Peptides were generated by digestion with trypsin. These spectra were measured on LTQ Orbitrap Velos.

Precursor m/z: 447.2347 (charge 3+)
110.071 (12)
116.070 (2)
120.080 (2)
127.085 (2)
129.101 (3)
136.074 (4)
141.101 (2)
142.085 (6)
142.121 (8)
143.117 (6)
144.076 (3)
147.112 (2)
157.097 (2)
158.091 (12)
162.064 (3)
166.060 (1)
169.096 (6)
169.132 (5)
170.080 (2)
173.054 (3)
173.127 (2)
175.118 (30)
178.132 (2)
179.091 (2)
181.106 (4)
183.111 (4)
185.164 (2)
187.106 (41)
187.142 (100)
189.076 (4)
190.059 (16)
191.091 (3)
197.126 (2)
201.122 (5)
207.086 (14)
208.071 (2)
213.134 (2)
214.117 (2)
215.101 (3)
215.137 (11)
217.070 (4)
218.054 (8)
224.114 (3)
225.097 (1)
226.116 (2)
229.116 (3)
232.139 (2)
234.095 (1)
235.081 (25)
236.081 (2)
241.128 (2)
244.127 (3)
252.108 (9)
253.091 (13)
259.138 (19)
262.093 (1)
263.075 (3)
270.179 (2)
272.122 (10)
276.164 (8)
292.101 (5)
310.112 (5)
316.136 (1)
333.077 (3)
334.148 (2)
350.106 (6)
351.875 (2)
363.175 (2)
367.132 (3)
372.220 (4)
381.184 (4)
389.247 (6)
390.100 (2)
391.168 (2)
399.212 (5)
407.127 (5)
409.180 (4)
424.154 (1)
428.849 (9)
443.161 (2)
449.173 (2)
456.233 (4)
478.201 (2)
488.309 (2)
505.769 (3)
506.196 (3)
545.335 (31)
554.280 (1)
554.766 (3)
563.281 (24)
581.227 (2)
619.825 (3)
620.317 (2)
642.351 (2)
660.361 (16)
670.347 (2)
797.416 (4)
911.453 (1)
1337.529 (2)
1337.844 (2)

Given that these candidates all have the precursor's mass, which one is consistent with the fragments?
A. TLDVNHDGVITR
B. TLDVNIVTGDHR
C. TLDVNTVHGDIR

Candidate A: TLDVNHDGVITR.

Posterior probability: 99%
Fragment matches: 110.07 is immonium H, 129.10 is internal GV-CO, 157.10 is internal GV, 158.09 is y1-NH3, 173.05 is internal DG, 175.12 is y1, 187.11 is internal DV-CO, 187.14 is a2, 197.13 is b2-H2O, 201.12 is internal LD-CO, 214.12 is internal VN, 215.10 is internal DV, 215.14 is b2, 224.11 is internal NH-CO, 225.10 is internal HD-CO, 229.12 is internal LD, 252.11 is internal NH, 253.09 is internal HD, 259.14 is y2-NH3, 270.18 is internal GVI, 272.12 is internal DGV, 276.16 is y2, 310.11 is internal HDG, 367.13 is internal NHD, 372.22 is y3-NH3, 389.25 is y3, 399.21 is y7²⁺, 409.18 is internal HDGV, 424.15 is internal NHDG, 456.23 is y8²⁺, 488.31 is y4, 505.77 is y9²⁺, 545.34 is y5, 554.28 is y10-H2O²⁺, 554.77 is y10-NH3²⁺, 563.28 is y10²⁺, 619.83 is y11²⁺, 642.35 is y6-H2O, 660.36 is y6, 670.35 is precursor²⁺, 797.42 is y7, 911.45 is y8